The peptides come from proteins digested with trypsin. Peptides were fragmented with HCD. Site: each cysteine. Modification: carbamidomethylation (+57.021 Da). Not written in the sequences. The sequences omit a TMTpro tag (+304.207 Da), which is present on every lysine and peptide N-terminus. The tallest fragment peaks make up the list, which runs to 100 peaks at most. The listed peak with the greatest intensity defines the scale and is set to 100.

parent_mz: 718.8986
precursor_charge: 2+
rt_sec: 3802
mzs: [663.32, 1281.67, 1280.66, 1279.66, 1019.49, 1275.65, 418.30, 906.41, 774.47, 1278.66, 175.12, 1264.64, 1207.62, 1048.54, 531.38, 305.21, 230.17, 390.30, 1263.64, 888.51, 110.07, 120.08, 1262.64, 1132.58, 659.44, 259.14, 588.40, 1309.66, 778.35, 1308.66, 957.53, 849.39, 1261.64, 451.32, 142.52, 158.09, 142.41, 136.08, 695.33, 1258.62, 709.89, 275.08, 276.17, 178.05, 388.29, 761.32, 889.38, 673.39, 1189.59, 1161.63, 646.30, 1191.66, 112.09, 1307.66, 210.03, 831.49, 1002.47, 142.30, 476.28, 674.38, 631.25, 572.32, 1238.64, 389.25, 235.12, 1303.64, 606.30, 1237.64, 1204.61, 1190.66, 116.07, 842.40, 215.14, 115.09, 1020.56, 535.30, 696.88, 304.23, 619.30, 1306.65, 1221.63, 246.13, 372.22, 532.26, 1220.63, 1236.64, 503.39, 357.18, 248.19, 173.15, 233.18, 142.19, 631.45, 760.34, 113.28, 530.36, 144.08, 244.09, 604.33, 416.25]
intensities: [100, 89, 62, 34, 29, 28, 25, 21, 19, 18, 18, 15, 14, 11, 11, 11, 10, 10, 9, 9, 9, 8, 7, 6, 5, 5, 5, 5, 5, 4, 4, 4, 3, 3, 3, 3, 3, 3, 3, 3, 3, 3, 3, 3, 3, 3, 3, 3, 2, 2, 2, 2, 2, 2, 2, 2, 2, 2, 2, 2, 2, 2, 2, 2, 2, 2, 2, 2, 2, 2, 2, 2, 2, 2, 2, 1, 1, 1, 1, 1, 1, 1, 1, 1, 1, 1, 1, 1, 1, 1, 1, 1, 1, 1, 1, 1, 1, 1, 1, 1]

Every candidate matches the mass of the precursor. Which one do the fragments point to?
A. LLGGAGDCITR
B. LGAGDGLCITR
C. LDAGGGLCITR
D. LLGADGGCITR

D = LLGADGGCITR.

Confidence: near certain
Assignments:
y1+: 175.12
y2+: 276.17
y3+: 389.25
y5+: 606.30
y6+: 663.32
y7+: 778.35
y8+: 849.39
y9+: 906.41
y10+: 1019.49
b1+: 418.30
b2+: 531.38
b3+: 588.40
b4+: 659.44
b5+: 774.47
b6+: 831.49
b7+: 888.51
b8+: 1048.54
b9+: 1161.63
y1-NH3+: 158.09
y2-NH3+: 259.14
y3-NH3+: 372.22
y4-NH3+: 532.26
y6-NH3+: 646.30
y7-H2O+: 760.34
y7-NH3+: 761.32
y9-NH3+: 889.38
y10-NH3+: 1002.47
a1+: 390.30
a2+: 503.39
a4+: 631.45
precursor-H2O++: 709.89
internal-IT: 215.14
internal-GAD: 244.09
internal-GGC: 275.08
internal-LGAD: 357.18
Imm-R-NH3: 112.09
tag ion: 305.21